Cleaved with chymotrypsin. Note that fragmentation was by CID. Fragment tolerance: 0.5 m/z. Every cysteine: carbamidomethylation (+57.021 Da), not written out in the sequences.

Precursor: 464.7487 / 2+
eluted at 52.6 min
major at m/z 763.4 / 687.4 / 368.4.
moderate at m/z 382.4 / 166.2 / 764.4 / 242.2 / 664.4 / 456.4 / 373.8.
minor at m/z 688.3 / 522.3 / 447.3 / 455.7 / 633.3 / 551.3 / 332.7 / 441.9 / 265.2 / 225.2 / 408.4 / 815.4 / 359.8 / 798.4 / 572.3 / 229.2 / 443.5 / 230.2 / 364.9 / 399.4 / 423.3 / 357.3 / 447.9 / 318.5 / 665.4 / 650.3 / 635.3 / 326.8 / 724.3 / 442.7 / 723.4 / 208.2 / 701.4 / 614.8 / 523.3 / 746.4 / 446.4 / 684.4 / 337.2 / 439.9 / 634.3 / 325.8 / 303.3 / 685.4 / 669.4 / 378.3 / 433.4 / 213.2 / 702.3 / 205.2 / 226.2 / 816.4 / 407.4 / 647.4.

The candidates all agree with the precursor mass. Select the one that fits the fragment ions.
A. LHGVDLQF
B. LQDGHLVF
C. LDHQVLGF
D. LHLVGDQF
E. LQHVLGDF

B

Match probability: 99%
Peaks accounted for: 166.2 (y1), 225.2 (b2-NH3), 242.2 (b2), 265.2 (y2), 332.7 (b6^2+), 357.3 (b3), 378.3 (y3), 382.4 (b7^2+), 455.7 (parent-H2O^2+), 551.3 (b5), 572.3 (y5), 647.4 (b6-NH3), 664.4 (b6), 665.4 (b6 isotope), 669.4 (y6-H2O), 687.4 (y6), 688.3 (y6 isotope), 746.4 (b7-NH3), 763.4 (b7), 764.4 (b7 isotope), 798.4 (y7-NH3), 815.4 (y7), 816.4 (y7 isotope)